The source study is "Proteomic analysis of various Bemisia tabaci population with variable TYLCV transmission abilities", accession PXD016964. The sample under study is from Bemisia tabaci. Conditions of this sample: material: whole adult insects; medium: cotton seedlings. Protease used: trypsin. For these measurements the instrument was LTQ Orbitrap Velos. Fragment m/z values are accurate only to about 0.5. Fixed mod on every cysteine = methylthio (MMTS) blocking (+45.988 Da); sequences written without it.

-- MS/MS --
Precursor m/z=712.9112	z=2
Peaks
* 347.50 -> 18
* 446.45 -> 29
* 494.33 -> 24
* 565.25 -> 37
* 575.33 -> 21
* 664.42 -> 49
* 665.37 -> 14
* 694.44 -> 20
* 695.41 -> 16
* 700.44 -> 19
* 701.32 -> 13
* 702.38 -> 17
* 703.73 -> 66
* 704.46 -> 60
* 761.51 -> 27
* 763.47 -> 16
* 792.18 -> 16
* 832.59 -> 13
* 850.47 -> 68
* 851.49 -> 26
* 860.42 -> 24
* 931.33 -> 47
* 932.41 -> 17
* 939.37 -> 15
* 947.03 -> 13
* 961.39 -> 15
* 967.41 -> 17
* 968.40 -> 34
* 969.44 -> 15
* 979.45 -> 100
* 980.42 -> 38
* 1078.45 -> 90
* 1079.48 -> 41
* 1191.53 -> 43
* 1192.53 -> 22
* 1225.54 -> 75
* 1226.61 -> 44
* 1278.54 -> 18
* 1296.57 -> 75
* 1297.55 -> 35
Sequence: KAFVESVVAFLSK [99%]
Modified residues: none | Mass error: +0.2 ppm | Intensity explained: 77% | Bond coverage: 11 of 12 | Measured neutral mass: 1423.808 Da | Residues the ladder does not order: F10-L11
Fragment ions: 979.45 (y9+), 1078.45 (y10+), 1296.57 (y12+), 1225.54 (y11+), 850.47 (y8+), 703.73 (prec-H2O++), 664.42 (y6+), 931.33 (b9+), 1226.61 (y11+ M+1), 1191.53 (b11+), 1079.48 (y10+ M+1), 980.42 (y9+ M+1), 565.25 (y5+), 1297.55 (y12+ M+1), 761.51 (b7+), 851.49 (y8+ M+1), 860.42 (b8+), 494.33 (y4+), 1192.53 (b11+ M+1), 575.33 (b5+), 1278.54 (b12+), 932.41 (b9+ M+1), 763.47 (y7+), 961.39 (y9-H2O+), 665.37 (y6+ M+1)